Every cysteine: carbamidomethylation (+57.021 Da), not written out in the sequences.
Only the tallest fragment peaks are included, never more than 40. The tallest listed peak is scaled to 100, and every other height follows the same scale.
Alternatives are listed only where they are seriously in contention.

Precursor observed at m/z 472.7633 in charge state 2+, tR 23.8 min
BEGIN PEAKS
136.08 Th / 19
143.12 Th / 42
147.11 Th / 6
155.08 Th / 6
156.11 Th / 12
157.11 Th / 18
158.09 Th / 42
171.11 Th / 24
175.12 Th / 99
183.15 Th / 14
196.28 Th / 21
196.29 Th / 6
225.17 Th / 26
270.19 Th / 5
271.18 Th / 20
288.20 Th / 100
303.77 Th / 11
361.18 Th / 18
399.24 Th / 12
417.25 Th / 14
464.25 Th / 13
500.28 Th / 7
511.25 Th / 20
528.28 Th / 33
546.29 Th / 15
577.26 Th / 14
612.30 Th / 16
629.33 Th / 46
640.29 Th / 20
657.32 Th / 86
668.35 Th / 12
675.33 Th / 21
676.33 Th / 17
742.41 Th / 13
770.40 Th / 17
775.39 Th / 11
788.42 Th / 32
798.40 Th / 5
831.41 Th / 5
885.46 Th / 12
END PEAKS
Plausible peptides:
#1 RLEEELR [uncertain]
#2 RIEEEIR [uncertain]
#3 RLEEEIR [outside chance]
The I/L forms fit the peaks equally well.
Observed mass: 943.512 Da
Fragment matches, taking the likeliest candidate: 175.12 y1 +R | 288.20 y2 +L | 417.25 y3 +E | 546.29 y4 +E | 675.33 y5 +E | 788.42 y6 +L | 270.19 b2 +RL | 399.24 b3 +E | 528.28 b4 +E | 657.32 b5 +E | 770.40 b6 +L | 157.11 y1-H2O | 158.09 y1-NH3 | 271.18 y2-NH3 | 511.25 b4-NH3 | 640.29 b5-NH3 | 500.28 a4 | 629.33 a5 | 742.41 a6 | 464.25 prec-NH3++

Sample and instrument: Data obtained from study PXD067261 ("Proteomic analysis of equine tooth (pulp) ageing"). The sample was obtained from Equus caballus. Sample conditions: material: dental pulp of cheek tooth; extract: guanidine hydrochloride extract. Protein digestion was performed with trypsin. Acquisition was done on Q Exactive HF.